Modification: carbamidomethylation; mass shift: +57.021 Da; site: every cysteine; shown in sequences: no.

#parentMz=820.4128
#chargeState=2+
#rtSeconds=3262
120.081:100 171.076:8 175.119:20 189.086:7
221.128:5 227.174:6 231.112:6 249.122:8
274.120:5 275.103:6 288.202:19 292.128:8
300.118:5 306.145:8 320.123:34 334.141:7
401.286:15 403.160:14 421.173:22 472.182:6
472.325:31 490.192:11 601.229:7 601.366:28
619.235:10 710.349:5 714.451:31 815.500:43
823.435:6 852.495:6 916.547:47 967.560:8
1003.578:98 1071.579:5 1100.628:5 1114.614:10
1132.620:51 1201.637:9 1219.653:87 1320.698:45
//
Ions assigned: 120.08 is F immonium; 171.08 is internal TS-H2O; 175.12 is y1; 189.09 is internal TS; 221.13 is internal FT-CO; 227.17 is internal LL; 231.11 is internal FT-H2O; 249.12 is internal FT; 288.20 is y2; 292.13 is a3; 306.15 is internal GFT; 320.12 is b3; 401.29 is y3; 403.16 is b4-H2O; 421.17 is b4; 472.33 is y4; 490.19 is b5-H2O; 601.37 is y5; 619.24 is b6-H2O; 714.45 is y6; 815.50 is y7; 916.55 is y8; 1003.58 is y9; 1114.61 is y10-H2O; 1132.62 is y10; 1201.64 is y11-H2O; 1219.65 is y11; 1320.70 is y12
Interpretation: DGFTSESTTLEALLR
Confidence: 99%
PTMs: none
Calculated mass: 1638.8101 Da
Intensity explained: 92%
Precursor neutral mass: 1638.811 Da

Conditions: Peptide fragmentation: HCD. Material: synthetic peptides.